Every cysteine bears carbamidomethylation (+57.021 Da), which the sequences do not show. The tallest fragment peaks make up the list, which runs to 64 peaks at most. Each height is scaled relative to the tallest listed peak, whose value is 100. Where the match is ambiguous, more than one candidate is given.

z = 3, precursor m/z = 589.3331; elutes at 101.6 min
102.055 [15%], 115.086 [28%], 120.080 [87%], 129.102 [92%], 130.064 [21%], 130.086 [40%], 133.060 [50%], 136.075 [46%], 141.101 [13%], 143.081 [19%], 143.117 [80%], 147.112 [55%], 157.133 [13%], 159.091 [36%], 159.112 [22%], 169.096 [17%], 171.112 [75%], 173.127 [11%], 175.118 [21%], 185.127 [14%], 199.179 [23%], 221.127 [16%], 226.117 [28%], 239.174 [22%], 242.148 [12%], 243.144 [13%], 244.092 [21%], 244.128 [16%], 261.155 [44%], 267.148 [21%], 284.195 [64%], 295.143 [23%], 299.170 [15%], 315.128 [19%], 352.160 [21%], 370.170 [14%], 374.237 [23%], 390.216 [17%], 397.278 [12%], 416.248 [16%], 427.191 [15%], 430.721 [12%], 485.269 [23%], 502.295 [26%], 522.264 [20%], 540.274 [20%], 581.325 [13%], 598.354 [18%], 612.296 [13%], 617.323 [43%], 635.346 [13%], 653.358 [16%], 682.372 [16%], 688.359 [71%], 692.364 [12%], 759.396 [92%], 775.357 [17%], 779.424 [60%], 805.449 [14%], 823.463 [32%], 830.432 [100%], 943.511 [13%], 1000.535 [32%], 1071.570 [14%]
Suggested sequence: VAIIGSGPAGLAAADQLNK [99%]
Molecular formula: C77H132N22O25
Calculated monoisotopic mass: 1764.9734 Da
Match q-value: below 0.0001
Measured neutral mass: 1764.977 Da
Matched peaks:
102.055 [15%] "unassigned", 115.086 [28%] "AA-CO internal", 120.080 [87%] "unassigned", 129.102 [92%] "y1-H2O+", 130.064 [21%] "unassigned", 130.086 [40%] "y1-NH3+", 133.060 [50%] "unassigned", 136.075 [46%] "unassigned", 141.101 [13%] "PA-CO internal", 143.081 [19%] "AA internal", 143.117 [80%] "a2+", 147.112 [55%] "y1+", 157.133 [13%] "AI-CO internal", 159.091 [36%] "unassigned", 159.112 [22%] "unassigned", 169.096 [17%] "PA internal", 171.112 [75%] "b2+", 173.127 [11%] "unassigned", 175.118 [21%] "unassigned", 185.127 [14%] "AI internal", 199.179 [23%] "unassigned", 221.127 [16%] "unassigned", 226.117 [28%] "GPA internal", 239.174 [22%] "unassigned", 242.148 [12%] "QL internal", 243.144 [13%] "y2-H2O+", 244.092 [21%] "DQ internal", 244.128 [16%] "y2-NH3+", 261.155 [44%] "y2+", 267.148 [21%] "unassigned", 284.195 [64%] "b3+", 295.143 [23%] "unassigned", 299.170 [15%] "unassigned", 315.128 [19%] "ADQ internal", 352.160 [21%] "unassigned", 370.170 [14%] "unassigned", 374.237 [23%] "y3+", 390.216 [17%] "unassigned", 397.278 [12%] "b4+", 416.248 [16%] "unassigned", 427.191 [15%] "unassigned", 430.721 [12%] "unassigned", 485.269 [23%] "y4-NH3+", 502.295 [26%] "y4+", 522.264 [20%] "unassigned", 540.274 [20%] "unassigned", 581.325 [13%] "unassigned", 598.354 [18%] "b7+", 612.296 [13%] "unassigned", 617.323 [43%] "y5+", 635.346 [13%] "unassigned", 653.358 [16%] "unassigned", 682.372 [16%] "unassigned", 688.359 [71%] "y6+", 692.364 [12%] "unassigned", 759.396 [92%] "y7+", 775.357 [17%] "unassigned", 779.424 [60%] "unassigned", 805.449 [14%] "b10-H2O+", 823.463 [32%] "b10+", 830.432 [100%] "y8+", 943.511 [13%] "y9+", 1000.535 [32%] "y10+", 1071.570 [14%] "y11+"

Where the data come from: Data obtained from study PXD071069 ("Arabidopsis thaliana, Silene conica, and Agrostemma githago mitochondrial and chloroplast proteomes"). Enzymatic digestion was performed using trypsin. Instrument = Q Exactive HF; fragmentation = HCD.